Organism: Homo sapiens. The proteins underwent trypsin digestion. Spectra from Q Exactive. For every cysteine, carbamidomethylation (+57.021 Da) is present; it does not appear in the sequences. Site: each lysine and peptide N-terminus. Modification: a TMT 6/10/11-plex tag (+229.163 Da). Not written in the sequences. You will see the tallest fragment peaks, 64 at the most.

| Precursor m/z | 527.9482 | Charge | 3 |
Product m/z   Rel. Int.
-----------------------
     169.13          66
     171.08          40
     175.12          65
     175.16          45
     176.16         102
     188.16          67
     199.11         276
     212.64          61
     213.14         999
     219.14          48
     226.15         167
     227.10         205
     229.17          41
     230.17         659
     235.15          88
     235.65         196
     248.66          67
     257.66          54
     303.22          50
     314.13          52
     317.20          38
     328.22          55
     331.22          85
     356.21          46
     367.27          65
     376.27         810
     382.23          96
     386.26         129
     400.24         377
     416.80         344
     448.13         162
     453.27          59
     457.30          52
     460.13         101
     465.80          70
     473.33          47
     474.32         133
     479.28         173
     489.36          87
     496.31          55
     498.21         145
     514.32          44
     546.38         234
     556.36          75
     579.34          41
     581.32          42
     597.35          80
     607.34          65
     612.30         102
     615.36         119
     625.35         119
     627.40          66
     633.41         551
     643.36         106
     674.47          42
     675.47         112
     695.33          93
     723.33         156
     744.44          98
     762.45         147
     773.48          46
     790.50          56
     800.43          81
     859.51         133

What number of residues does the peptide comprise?
Residues: 10.

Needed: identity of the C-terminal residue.
Lysine, i.e. K.

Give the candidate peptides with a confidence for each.
TS[Phospho]PQPESGIK
Probability correct: 98%
Other contenders: none in contention

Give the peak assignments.
- 376.27: y1 +K
- 489.36: y2 +I
- 546.38: y3 +G
- 633.41: y4 +S
- 762.45: y5 +E
- 859.51: y6 +P
- 331.22: b1 +T
- 498.21: b2 +S[Phospho]
- 723.33: b4 +PQ
- 744.44: y5-H2O
- 400.24: b2-H3PO4
- 625.35: b4-H3PO4
- 303.22: a1
- 695.33: a4
- 314.13: internal-PES
- 230.17: tag ion

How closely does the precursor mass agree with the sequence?
The mass error is +0.7 ppm, as the calculated m/z is 527.9478.

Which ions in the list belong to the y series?
y1, y2, y3, y4, y5 and y6.